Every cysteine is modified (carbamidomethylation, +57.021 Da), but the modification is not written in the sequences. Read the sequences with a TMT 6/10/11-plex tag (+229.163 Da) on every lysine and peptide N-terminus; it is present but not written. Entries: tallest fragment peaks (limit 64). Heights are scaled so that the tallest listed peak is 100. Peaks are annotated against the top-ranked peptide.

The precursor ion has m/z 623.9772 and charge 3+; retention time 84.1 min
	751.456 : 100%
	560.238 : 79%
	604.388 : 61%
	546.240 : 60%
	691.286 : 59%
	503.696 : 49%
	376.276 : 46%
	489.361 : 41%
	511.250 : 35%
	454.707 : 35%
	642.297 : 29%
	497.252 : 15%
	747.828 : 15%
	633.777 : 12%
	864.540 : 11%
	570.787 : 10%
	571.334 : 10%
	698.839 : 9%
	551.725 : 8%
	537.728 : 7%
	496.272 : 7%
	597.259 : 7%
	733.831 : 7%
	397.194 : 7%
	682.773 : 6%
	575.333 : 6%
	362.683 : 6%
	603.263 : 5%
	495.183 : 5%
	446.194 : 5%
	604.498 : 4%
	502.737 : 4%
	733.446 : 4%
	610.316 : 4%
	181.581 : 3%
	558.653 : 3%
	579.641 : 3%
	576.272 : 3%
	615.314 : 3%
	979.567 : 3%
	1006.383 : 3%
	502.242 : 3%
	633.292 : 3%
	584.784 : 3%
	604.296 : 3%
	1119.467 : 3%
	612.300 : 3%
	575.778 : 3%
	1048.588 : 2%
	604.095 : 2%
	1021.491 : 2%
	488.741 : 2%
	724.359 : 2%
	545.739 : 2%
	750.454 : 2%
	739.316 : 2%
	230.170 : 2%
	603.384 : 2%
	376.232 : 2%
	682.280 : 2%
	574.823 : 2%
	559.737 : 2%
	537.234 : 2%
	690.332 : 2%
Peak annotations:
376.276 y1 +K
489.361 y2 +I
604.388 y3 +D
751.456 y4 +F
376.232 y4 2+
864.540 y5 +I
979.567 y6 +D
496.272 b2 +EH
610.316 b3 +N
724.359 b4 +N
362.683 b4 2+
1006.383 b6 +S[+79.9663]D
503.696 b6 2+
1119.467 b7 +I
560.238 b7 2+
633.777 b8 2+ +F
691.286 b9 2+ +D
747.828 b10 2+ +I
733.446 y4-H2O
1048.588 y7-H3PO4
397.194 b5-H3PO4 2+
454.707 b6-H3PO4 2+
495.183 b6-NH3 2+
1021.491 b7-H3PO4
511.250 b7-H3PO4 2+
551.725 b7-NH3 2+
584.784 b8-H3PO4 2+
642.297 b9-H3PO4 2+
682.280 b9-H2O 2+
682.773 b9-NH3 2+
698.839 b10-H3PO4 2+
739.316 b10-NH3 2+
230.170 tag ion
Top hit: EHNNS[+79.9663]DIFDIK
Reliability: confident
Alternative assignments: none in contention
Elemental formula: C73[13C]8H127N18[15N]2O28P; Calculated monoisotopic mass: 1868.9075 Da; Intensity explained: 78%; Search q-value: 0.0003; Observed mass: 1868.910 Da

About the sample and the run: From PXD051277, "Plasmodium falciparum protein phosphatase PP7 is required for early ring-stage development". The sample comes from Plasmodium falciparum 3D7. Sample details: strain: 3D7 DiCre PP7-HA:loxP; material: schizonts (saponin-lysed parasite pellet); medium: RPMI 1640 with Albumax II in human erythrocytes; extract: SMOAC phosphopeptide enrichment, basic reversed-phase fractionation; tmt channels: vehicle (DMSO) vs rapamycin-induced PP7 disruption, 5 each; fraction: fraction 4. Proteins were subjected to digestion with trypsin. For these measurements the instrument was Orbitrap Eclipse and fragmentation was done by CID.